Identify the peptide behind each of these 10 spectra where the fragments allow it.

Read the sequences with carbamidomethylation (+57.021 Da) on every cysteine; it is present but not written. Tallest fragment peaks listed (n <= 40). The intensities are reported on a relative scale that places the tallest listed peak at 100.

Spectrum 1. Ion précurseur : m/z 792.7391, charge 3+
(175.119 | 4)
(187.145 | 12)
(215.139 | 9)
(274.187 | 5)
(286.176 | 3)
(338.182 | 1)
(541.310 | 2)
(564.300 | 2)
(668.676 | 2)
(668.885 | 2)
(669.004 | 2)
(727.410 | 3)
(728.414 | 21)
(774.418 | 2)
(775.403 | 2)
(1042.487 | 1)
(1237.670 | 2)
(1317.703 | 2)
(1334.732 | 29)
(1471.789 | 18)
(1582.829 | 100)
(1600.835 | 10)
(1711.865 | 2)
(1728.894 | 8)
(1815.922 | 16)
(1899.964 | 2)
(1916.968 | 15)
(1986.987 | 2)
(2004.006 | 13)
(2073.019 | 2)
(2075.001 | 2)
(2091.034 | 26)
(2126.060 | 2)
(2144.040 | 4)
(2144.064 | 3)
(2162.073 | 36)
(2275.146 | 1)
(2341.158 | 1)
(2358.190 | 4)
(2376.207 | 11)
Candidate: TLASSTSQEHPGAAAAAQRPTAPR
Match confidence: 99%
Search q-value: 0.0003
Precursor neutral mass: 2375.195 Da
Identified fragments:
(175.119 | 4) y1
(187.145 | 12) a2
(215.139 | 9) b2
(274.187 | 5) ?
(286.176 | 3) b3
(338.182 | 1) ?
(541.310 | 2) y5
(564.300 | 2) ?
(668.676 | 2) ?
(668.885 | 2) ?
(669.004 | 2) ?
(727.410 | 3) ?
(728.414 | 21) ?
(774.418 | 2) ?
(775.403 | 2) ?
(1042.487 | 1) b10
(1237.670 | 2) y13
(1317.703 | 2) y14-NH3
(1334.732 | 29) y14
(1471.789 | 18) y15
(1582.829 | 100) y16-H2O
(1600.835 | 10) y16
(1711.865 | 2) y17-NH3
(1728.894 | 8) y17
(1815.922 | 16) y18
(1899.964 | 2) ?
(1916.968 | 15) y19
(1986.987 | 2) y20-NH3
(2004.006 | 13) y20
(2073.019 | 2) y21-H2O
(2075.001 | 2) ?
(2091.034 | 26) y21
(2126.060 | 2) ?
(2144.040 | 4) ?
(2144.064 | 3) y22-H2O
(2162.073 | 36) y22
(2275.146 | 1) y23
(2341.158 | 1) ?
(2358.190 | 4) ?
(2376.207 | 11) parent

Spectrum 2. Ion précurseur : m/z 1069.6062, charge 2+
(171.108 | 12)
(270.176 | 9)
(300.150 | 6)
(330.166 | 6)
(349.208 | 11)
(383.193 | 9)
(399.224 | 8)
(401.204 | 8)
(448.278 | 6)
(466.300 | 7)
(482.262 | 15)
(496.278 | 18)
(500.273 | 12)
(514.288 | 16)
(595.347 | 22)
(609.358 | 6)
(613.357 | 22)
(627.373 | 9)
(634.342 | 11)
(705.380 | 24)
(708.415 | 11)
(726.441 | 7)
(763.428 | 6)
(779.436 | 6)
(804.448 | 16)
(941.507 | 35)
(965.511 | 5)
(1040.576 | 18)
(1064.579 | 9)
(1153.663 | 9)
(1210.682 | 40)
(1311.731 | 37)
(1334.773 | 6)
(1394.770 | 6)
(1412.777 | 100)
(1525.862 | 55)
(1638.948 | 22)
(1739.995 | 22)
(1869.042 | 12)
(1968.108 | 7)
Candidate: VAVETLITTGLVHVAGEVTTK
Match confidence: 99%
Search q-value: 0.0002
Precursor neutral mass: 2137.198 Da
Identified fragments:
(171.108 | 12) ?
(270.176 | 9) ?
(300.150 | 6) ?
(330.166 | 6) internal-VET
(349.208 | 11) y3
(383.193 | 9) ?
(399.224 | 8) b4
(401.204 | 8) internal-AVET
(448.278 | 6) y4
(466.300 | 7) ?
(482.262 | 15) b5-H2O
(496.278 | 18) ?
(500.273 | 12) b5
(514.288 | 16) ?
(595.347 | 22) b6-H2O
(609.358 | 6) ?
(613.357 | 22) b6
(627.373 | 9) ?
(634.342 | 11) y6
(705.380 | 24) y7
(708.415 | 11) ?
(726.441 | 7) b7
(763.428 | 6) y15++
(779.436 | 6) ?
(804.448 | 16) y8
(941.507 | 35) y9
(965.511 | 5) ?
(1040.576 | 18) y10
(1064.579 | 9) ?
(1153.663 | 9) y11
(1210.682 | 40) y12
(1311.731 | 37) y13
(1334.773 | 6) b13
(1394.770 | 6) y14-H2O
(1412.777 | 100) y14
(1525.862 | 55) y15
(1638.948 | 22) y16
(1739.995 | 22) y17
(1869.042 | 12) y18
(1968.108 | 7) y19

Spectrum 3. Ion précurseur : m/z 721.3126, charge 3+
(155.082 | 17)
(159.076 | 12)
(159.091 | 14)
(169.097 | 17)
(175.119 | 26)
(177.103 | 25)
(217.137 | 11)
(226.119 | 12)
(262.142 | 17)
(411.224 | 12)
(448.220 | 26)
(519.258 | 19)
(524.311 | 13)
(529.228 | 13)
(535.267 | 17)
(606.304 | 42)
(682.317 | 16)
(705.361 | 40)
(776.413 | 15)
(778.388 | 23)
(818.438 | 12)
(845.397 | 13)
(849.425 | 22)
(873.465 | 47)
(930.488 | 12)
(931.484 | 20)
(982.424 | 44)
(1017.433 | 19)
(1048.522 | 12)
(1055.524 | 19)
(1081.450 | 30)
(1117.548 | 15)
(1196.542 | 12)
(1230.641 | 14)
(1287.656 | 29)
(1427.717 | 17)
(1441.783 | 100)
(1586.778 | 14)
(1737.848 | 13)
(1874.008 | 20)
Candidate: AAATVDHSGDGVGDGM[Oxidation]WAWDK
Match confidence: 90%
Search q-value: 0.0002
Precursor neutral mass: 2160.916 Da
Identified fragments:
(155.082 | 17) ?
(159.076 | 12) ?
(159.091 | 14) imm. W
(169.097 | 17) ?
(175.119 | 26) ?
(177.103 | 25) ?
(217.137 | 11) ?
(226.119 | 12) ?
(262.142 | 17) y2
(411.224 | 12) ?
(448.220 | 26) y3
(519.258 | 19) y4
(524.311 | 13) ?
(529.228 | 13) ?
(535.267 | 17) ?
(606.304 | 42) ?
(682.317 | 16) ?
(705.361 | 40) ?
(776.413 | 15) ?
(778.388 | 23) ?
(818.438 | 12) ?
(845.397 | 13) y7-CH4SO
(849.425 | 22) ?
(873.465 | 47) ?
(930.488 | 12) ?
(931.484 | 20) ?
(982.424 | 44) b11
(1017.433 | 19) ?
(1048.522 | 12) ?
(1055.524 | 19) ?
(1081.450 | 30) y9
(1117.548 | 15) ?
(1196.542 | 12) ?
(1230.641 | 14) ?
(1287.656 | 29) ?
(1427.717 | 17) ?
(1441.783 | 100) ?
(1586.778 | 14) ?
(1737.848 | 13) ?
(1874.008 | 20) ?

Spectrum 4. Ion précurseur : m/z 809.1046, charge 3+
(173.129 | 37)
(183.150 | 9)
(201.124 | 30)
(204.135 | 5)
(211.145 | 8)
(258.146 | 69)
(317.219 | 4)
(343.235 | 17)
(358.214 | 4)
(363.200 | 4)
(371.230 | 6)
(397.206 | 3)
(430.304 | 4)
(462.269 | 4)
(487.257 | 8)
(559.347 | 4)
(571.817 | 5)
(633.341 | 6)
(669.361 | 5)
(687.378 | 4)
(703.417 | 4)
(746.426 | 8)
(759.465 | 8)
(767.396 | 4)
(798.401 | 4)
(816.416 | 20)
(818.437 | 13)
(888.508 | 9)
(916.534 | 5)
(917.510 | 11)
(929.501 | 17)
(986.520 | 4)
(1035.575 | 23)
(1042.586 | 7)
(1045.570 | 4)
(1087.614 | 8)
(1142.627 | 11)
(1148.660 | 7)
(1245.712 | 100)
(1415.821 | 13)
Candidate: EGTGVDLLLGIGGTPEGIIAACALK
Match confidence: 60%
Precursor neutral mass: 2424.292 Da
Identified fragments:
(173.129 | 37) ?
(183.150 | 9) ?
(201.124 | 30) ?
(204.135 | 5) ?
(211.145 | 8) ?
(258.146 | 69) ?
(317.219 | 4) ?
(343.235 | 17) ?
(358.214 | 4) ?
(363.200 | 4) ?
(371.230 | 6) ?
(397.206 | 3) ?
(430.304 | 4) ?
(462.269 | 4) ?
(487.257 | 8) ?
(559.347 | 4) ?
(571.817 | 5) y11++
(633.341 | 6) y6
(669.361 | 5) ?
(687.378 | 4) ?
(703.417 | 4) ?
(746.426 | 8) y7
(759.465 | 8) ?
(767.396 | 4) b8-H2O
(798.401 | 4) ?
(816.416 | 20) ?
(818.437 | 13) ?
(888.508 | 9) ?
(916.534 | 5) y9
(917.510 | 11) ?
(929.501 | 17) ?
(986.520 | 4) ?
(1035.575 | 23) ?
(1042.586 | 7) ?
(1045.570 | 4) y10
(1087.614 | 8) ?
(1142.627 | 11) y11
(1148.660 | 7) ?
(1245.712 | 100) ?
(1415.821 | 13) ?

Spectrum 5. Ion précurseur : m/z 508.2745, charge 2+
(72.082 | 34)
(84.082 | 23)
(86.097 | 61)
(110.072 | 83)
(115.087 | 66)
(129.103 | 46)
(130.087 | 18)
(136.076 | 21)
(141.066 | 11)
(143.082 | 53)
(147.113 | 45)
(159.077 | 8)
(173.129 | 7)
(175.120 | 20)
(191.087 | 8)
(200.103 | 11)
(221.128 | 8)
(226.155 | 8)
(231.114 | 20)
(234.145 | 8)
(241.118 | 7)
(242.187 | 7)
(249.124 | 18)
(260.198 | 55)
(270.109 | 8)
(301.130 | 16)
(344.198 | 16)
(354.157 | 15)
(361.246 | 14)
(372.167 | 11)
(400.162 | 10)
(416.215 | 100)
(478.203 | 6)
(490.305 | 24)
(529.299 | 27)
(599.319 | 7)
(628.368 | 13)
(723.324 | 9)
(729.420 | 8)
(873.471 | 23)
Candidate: AAGSTVLPGDK
Match confidence: 99%
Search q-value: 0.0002
Precursor neutral mass: 1014.534 Da
Identified fragments:
(72.082 | 34) imm. V
(84.082 | 23) imm. K-NH3
(86.097 | 61) imm. L/I
(110.072 | 83) ?
(115.087 | 66) a2
(129.103 | 46) y1-H2O
(130.087 | 18) y1-NH3
(136.076 | 21) ?
(141.066 | 11) ?
(143.082 | 53) b2
(147.113 | 45) y1
(159.077 | 8) ?
(173.129 | 7) ?
(175.120 | 20) ?
(191.087 | 8) ?
(200.103 | 11) b3
(221.128 | 8) ?
(226.155 | 8) ?
(231.114 | 20) ?
(234.145 | 8) ?
(241.118 | 7) ?
(242.187 | 7) ?
(249.124 | 18) ?
(260.198 | 55) ?
(270.109 | 8) internal-PGD
(301.130 | 16) ?
(344.198 | 16) ?
(354.157 | 15) ?
(361.246 | 14) ?
(372.167 | 11) ?
(400.162 | 10) ?
(416.215 | 100) y4
(478.203 | 6) ?
(490.305 | 24) ?
(529.299 | 27) y5
(599.319 | 7) ?
(628.368 | 13) y6
(723.324 | 9) ?
(729.420 | 8) y7
(873.471 | 23) y9

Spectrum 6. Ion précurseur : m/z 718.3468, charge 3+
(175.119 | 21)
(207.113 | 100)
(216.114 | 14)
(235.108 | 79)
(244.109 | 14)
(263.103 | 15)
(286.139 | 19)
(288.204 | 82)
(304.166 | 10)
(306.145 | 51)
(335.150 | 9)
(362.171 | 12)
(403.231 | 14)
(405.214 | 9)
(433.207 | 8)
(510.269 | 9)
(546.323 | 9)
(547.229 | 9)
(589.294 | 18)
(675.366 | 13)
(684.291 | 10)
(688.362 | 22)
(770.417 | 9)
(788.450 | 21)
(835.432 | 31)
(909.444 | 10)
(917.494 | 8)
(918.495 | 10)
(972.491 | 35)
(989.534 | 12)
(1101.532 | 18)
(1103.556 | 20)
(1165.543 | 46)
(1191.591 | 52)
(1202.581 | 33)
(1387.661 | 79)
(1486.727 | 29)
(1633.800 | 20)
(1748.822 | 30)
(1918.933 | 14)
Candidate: SFAVDFVGQTEHFVADDLR
Match confidence: 99%
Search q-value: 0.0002
Precursor neutral mass: 2152.019 Da
Identified fragments:
(175.119 | 21) y1
(207.113 | 100) a2
(216.114 | 14) ?
(235.108 | 79) b2
(244.109 | 14) ?
(263.103 | 15) internal-DF
(286.139 | 19) internal-AVD
(288.204 | 82) y2
(304.166 | 10) internal-FVG
(306.145 | 51) b3
(335.150 | 9) ?
(362.171 | 12) internal-VDF
(403.231 | 14) y3
(405.214 | 9) b4
(433.207 | 8) internal-FAVD
(510.269 | 9) ?
(546.323 | 9) ?
(547.229 | 9) ?
(589.294 | 18) y5
(675.366 | 13) ?
(684.291 | 10) ?
(688.362 | 22) y6
(770.417 | 9) ?
(788.450 | 21) ?
(835.432 | 31) y7
(909.444 | 10) ?
(917.494 | 8) ?
(918.495 | 10) ?
(972.491 | 35) y8
(989.534 | 12) ?
(1101.532 | 18) y9
(1103.556 | 20) ?
(1165.543 | 46) ?
(1191.591 | 52) ?
(1202.581 | 33) y10
(1387.661 | 79) y12
(1486.727 | 29) y13
(1633.800 | 20) y14
(1748.822 | 30) y15
(1918.933 | 14) y17

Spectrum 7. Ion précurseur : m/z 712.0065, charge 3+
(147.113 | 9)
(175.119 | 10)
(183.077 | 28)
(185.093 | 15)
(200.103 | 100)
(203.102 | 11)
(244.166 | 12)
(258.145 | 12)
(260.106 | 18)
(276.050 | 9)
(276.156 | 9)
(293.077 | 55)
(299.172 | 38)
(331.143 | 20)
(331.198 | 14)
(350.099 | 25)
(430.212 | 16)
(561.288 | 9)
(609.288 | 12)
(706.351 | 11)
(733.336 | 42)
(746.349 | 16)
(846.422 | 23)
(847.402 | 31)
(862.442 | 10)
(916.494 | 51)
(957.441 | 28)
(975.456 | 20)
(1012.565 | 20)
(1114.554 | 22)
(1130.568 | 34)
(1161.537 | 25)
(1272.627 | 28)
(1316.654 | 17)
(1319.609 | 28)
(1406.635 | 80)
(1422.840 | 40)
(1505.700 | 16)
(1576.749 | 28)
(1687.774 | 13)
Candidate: AQVMQAVSGTWQTHYDSPK
Match confidence: 99%
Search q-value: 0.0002
Precursor neutral mass: 2132.998 Da
Identified fragments:
(147.113 | 9) y1
(175.119 | 10) ?
(183.077 | 28) b2-NH3
(185.093 | 15) internal-SP
(200.103 | 100) b2
(203.102 | 11) ?
(244.166 | 12) y2
(258.145 | 12) internal-AVS
(260.106 | 18) internal-MQ
(276.050 | 9) ?
(276.156 | 9) ?
(293.077 | 55) ?
(299.172 | 38) b3
(331.143 | 20) internal-MQA
(331.198 | 14) y3
(350.099 | 25) ?
(430.212 | 16) b4
(561.288 | 9) ?
(609.288 | 12) y5
(706.351 | 11) ?
(733.336 | 42) ?
(746.349 | 16) y6
(846.422 | 23) ?
(847.402 | 31) y7
(862.442 | 10) ?
(916.494 | 51) ?
(957.441 | 28) y8-H2O
(975.456 | 20) y8
(1012.565 | 20) ?
(1114.554 | 22) ?
(1130.568 | 34) ?
(1161.537 | 25) y9
(1272.627 | 28) ?
(1316.654 | 17) ?
(1319.609 | 28) y11
(1406.635 | 80) y12
(1422.840 | 40) ?
(1505.700 | 16) y13
(1576.749 | 28) y14
(1687.774 | 13) y15-NH3

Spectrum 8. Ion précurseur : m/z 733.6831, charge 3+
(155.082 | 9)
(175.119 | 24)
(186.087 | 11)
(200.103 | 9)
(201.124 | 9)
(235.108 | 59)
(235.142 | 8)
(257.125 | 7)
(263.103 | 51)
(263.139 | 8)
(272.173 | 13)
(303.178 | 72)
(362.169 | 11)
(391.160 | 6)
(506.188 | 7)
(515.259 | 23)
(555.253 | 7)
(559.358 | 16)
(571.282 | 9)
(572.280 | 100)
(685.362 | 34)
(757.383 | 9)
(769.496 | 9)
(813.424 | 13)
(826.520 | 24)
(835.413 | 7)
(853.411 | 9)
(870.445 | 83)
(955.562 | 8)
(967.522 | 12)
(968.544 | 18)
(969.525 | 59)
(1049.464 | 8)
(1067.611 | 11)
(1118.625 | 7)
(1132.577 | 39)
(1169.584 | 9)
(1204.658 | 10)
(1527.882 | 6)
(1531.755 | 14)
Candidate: DFVDAGFDTVYVGQIGPDQR
Match confidence: 99%
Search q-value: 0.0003
Precursor neutral mass: 2198.027 Da
Identified fragments:
(155.082 | 9) internal-GP
(175.119 | 24) y1
(186.087 | 11) internal-GQ
(200.103 | 9) ?
(201.124 | 9) internal-TV
(235.108 | 59) a2
(235.142 | 8) internal-VY-CO
(257.125 | 7) ?
(263.103 | 51) b2
(263.139 | 8) internal-VY
(272.173 | 13) ?
(303.178 | 72) y2
(362.169 | 11) b3
(391.160 | 6) internal-DAGF
(506.188 | 7) ?
(515.259 | 23) y4
(555.253 | 7) y5-NH3
(559.358 | 16) ?
(571.282 | 9) ?
(572.280 | 100) y5
(685.362 | 34) y6
(757.383 | 9) ?
(769.496 | 9) ?
(813.424 | 13) y7
(826.520 | 24) ?
(835.413 | 7) ?
(853.411 | 9) y8-NH3
(870.445 | 83) y8
(955.562 | 8) ?
(967.522 | 12) ?
(968.544 | 18) ?
(969.525 | 59) ?
(1049.464 | 8) b10-H2O
(1067.611 | 11) ?
(1118.625 | 7) ?
(1132.577 | 39) y10
(1169.584 | 9) ?
(1204.658 | 10) ?
(1527.882 | 6) ?
(1531.755 | 14) ?

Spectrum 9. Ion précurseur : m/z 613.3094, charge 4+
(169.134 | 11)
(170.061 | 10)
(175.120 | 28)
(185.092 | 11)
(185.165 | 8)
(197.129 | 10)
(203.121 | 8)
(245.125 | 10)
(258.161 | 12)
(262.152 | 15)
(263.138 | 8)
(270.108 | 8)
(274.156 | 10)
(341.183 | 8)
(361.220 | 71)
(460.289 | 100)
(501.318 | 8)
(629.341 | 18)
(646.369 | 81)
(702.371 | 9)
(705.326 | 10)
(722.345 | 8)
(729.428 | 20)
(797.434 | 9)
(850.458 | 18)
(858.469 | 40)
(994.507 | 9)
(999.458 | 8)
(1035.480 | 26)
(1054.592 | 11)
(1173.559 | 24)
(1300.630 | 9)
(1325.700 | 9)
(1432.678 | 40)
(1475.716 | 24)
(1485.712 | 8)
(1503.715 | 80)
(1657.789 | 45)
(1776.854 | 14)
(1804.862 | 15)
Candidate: TTQPFHWHPSVGGAPGFWVVSR
Match confidence: 90%
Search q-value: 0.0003
Precursor neutral mass: 2449.208 Da
Identified fragments:
(169.134 | 11) ?
(170.061 | 10) ?
(175.120 | 28) y1
(185.092 | 11) b2-H2O
(185.165 | 8) ?
(197.129 | 10) ?
(203.121 | 8) ?
(245.125 | 10) y2-NH3
(258.161 | 12) ?
(262.152 | 15) y2
(263.138 | 8) ?
(270.108 | 8) ?
(274.156 | 10) ?
(341.183 | 8) internal-PSVG
(361.220 | 71) y3
(460.289 | 100) y4
(501.318 | 8) ?
(629.341 | 18) y5-NH3
(646.369 | 81) y5
(702.371 | 9) ?
(705.326 | 10) internal-PFHWH
(722.345 | 8) ?
(729.428 | 20) ?
(797.434 | 9) ?
(850.458 | 18) y7
(858.469 | 40) ?
(994.507 | 9) ?
(999.458 | 8) ?
(1035.480 | 26) b8
(1054.592 | 11) ?
(1173.559 | 24) ?
(1300.630 | 9) b11-H2O
(1325.700 | 9) ?
(1432.678 | 40) b13
(1475.716 | 24) a14
(1485.712 | 8) b14-H2O
(1503.715 | 80) b14
(1657.789 | 45) b16
(1776.854 | 14) a17
(1804.862 | 15) b17

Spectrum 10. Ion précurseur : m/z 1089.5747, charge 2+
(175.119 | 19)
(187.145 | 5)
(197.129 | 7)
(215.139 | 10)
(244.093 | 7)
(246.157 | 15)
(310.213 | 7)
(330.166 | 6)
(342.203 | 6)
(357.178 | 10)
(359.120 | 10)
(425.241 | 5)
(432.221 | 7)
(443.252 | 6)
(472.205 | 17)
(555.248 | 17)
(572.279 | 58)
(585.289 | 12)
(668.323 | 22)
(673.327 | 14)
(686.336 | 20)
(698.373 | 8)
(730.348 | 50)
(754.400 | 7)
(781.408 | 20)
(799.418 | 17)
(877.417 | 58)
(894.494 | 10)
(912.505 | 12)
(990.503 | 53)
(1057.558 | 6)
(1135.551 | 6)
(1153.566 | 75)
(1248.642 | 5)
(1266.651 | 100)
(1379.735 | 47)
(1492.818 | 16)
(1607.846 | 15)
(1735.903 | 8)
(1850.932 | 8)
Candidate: ITLDQDLILYLFGTPGQDR
Match confidence: 99%
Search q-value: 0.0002
Precursor neutral mass: 2177.135 Da
Identified fragments:
(175.119 | 19) y1
(187.145 | 5) a2
(197.129 | 7) b2-H2O
(215.139 | 10) b2
(244.093 | 7) internal-DQ
(246.157 | 15) ?
(310.213 | 7) b3-H2O
(330.166 | 6) internal-TLD
(342.203 | 6) internal-DLI
(357.178 | 10) internal-LDQ
(359.120 | 10) internal-DQD
(425.241 | 5) b4-H2O
(432.221 | 7) ?
(443.252 | 6) b4
(472.205 | 17) internal-LDQD
(555.248 | 17) y5-NH3
(572.279 | 58) y5
(585.289 | 12) ?
(668.323 | 22) b6-H2O
(673.327 | 14) y6
(686.336 | 20) b6
(698.373 | 8) ?
(730.348 | 50) y7
(754.400 | 7) ?
(781.408 | 20) b7-H2O
(799.418 | 17) b7
(877.417 | 58) y8
(894.494 | 10) b8-H2O
(912.505 | 12) b8
(990.503 | 53) y9
(1057.558 | 6) ?
(1135.551 | 6) y10-H2O
(1153.566 | 75) y10
(1248.642 | 5) y11-H2O
(1266.651 | 100) y11
(1379.735 | 47) y12
(1492.818 | 16) y13
(1607.846 | 15) y14
(1735.903 | 8) y15
(1850.932 | 8) y16

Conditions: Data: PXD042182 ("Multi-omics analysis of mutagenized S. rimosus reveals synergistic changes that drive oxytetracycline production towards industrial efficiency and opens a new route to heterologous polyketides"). Sample from Streptomyces rimosus subsp. rimosus. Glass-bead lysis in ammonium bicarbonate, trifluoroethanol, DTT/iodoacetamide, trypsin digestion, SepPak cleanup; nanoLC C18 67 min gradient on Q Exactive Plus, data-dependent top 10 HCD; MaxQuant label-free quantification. Cleaved with trypsin. The software merged each recognised isotope cluster into one peak at charge 1.